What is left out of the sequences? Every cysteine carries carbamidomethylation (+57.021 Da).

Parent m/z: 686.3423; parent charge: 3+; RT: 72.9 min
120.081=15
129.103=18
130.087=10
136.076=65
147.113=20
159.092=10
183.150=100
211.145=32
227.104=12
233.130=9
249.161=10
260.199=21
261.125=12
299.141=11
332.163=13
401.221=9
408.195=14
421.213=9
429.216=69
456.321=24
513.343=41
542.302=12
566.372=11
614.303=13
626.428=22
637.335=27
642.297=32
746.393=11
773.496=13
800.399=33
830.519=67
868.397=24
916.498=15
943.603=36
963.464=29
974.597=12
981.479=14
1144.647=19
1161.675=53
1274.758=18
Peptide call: PYFYAPELLYYAQQYK (99%)
Modifications: none | Formula: C103H137N19O26 | Error: +3.3 ppm | Cleavages seen: 9 of 15 | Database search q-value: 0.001 | Protein's organism: Zalophus californianus | Order not shown by the fragments: P1-Y2, Y4-A5, P6-E7, A12-Y15
Fragment matches:
136.076: immonium Y
800.399: y6
642.297: b5
963.464: y7
637.335: y5
868.397: b7
147.113: y1
129.103: y1-H2O
120.081: immonium F
408.195: b3
981.479: b8
614.303: a5
332.163: YAP internal
261.125: b2
130.087: y1-NH3
233.130: a2
421.213: y3-NH3

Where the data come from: Species: Zalophus californianus. Re-analysis of undepleted plasma from California sea lions with or without chronic domoic acid toxicosis, to find candidate protein markers of the disease. 31 plasma samples (14 with toxicosis, 17 without) were analysed in randomized order by label-free shotgun proteomics, with a pooled sample as technical replicate. Protease for the digest: trypsin. Spectrometer: Orbitrap Fusion Lumos.